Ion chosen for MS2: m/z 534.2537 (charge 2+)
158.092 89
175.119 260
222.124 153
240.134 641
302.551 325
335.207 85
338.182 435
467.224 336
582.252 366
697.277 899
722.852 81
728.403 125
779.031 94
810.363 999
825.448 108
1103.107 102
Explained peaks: y1 (175.119), y2 (338.182), y3 (467.224), y4 (582.252), y5 (697.277), y6 (810.363), y1-NH3 (158.092), b2-H2O (240.134)
Possible identities:
1. EKIDDEYR (confidence 99%)
Mods: none; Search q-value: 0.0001

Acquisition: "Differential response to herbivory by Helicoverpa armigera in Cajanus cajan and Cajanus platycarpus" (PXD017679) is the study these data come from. Source species: Cajanus cajan. The sample: material: leaf. Digestion of the proteins employed trypsin. Analysis was carried out on Q Exactive HF.